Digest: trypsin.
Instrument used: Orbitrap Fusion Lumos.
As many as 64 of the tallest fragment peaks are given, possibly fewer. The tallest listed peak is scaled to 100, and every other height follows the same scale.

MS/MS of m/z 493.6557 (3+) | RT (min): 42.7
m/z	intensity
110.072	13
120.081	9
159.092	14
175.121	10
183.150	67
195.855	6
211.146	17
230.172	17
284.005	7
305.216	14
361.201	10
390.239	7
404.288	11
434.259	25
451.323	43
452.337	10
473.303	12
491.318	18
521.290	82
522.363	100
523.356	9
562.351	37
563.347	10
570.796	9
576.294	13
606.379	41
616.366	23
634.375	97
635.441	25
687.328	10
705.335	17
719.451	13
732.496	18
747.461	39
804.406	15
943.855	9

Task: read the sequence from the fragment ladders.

With m/z 493.6557 and charge 3+, the precursor has a neutral mass of 1477.945 Da.

y series, C-terminal residue first, counted from water plus a proton (19.018):
y1 451.323: +432.305 = K(+304.21)
y2 522.363: +71.040 = A
y3 635.441: +113.078 = L/I
y4 732.496: +97.055 = P
From: last y ion; to: whole peptide (MH+); difference: 746.46 = a stretch of undetermined residues

b ladder from the N-terminus, baseline proton = 1.007:
b1 434.259: +433.252 = E with the terminal +304.21
b2 521.290: +87.031 = S
b3 634.375: +113.085 = L/I
b4 747.461: +113.086 = L/I

With a calculated mass of 1477.937 Da, [+304.2071]-ESLLPIAK[+304.2071] is the matched peptide. The steps do not tell L from I, so the letters chosen there are not shown by the ladders.

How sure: 99%
Annotated peaks: 183.150 (internal LP-CO), 211.146 (internal LP), 305.216 (cleaved tag), 434.259 (b1), 451.323 (y1), 521.290 (b2), 522.363 (y2), 523.356 (y7²⁺), 606.379 (a3), 616.366 (b3-H2O), 634.375 (b3), 635.441 (y3), 732.496 (y4), 747.461 (b4)